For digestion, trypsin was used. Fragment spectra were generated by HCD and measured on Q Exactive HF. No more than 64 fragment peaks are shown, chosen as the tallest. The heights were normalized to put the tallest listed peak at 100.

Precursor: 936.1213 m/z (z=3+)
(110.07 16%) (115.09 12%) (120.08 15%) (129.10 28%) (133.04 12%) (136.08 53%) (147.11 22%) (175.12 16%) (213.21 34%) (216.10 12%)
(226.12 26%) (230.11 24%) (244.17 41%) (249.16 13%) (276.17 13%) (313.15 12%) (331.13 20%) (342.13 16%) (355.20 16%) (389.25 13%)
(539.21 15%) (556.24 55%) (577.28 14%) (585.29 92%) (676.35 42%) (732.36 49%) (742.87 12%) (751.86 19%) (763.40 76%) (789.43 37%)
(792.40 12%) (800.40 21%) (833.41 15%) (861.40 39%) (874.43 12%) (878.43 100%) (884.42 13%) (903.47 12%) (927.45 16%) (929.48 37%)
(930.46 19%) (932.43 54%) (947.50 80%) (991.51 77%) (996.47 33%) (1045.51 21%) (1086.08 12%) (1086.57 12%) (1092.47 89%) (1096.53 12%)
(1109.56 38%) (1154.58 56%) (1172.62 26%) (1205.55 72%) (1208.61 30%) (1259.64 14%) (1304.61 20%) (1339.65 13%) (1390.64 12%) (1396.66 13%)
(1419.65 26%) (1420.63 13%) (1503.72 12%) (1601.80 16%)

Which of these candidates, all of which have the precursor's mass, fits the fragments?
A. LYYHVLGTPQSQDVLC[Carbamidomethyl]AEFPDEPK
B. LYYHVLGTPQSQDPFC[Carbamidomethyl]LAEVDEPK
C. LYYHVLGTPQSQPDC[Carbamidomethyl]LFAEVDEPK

Choose A, LYYHVLGTPQSQDVLC[Carbamidomethyl]AEFPDEPK.

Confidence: 99%
Fragment annotation:
m/z 147.11: y1
m/z 244.17: y2
m/z 585.29: y5
m/z 732.36: y6
m/z 861.40: y7
m/z 932.43: y8
m/z 1092.47: y9
m/z 1205.55: y10
m/z 1304.61: y11
m/z 1419.65: y12
m/z 577.28: b4
m/z 676.35: b5
m/z 789.43: b6
m/z 947.50: b8
m/z 1172.62: b10
m/z 1259.64: b11
m/z 751.86: b13++
m/z 1601.80: b14
m/z 129.10: y1-H2O
m/z 355.20: y3-H2O
m/z 929.48: b8-H2O
m/z 742.87: b13-H2O++
m/z 792.40: b14-H2O++
m/z 249.16: a2
m/z 216.10: int(QS)
m/z 226.12: int(PQ)
m/z 313.15: int(PQS)
m/z 331.13: int(SQD)
m/z 342.13: int(PDE)
m/z 556.24: int(PQSQD)
m/z 110.07: imm H
m/z 120.08: imm F
m/z 133.04: imm C(cam)
m/z 136.08: imm Y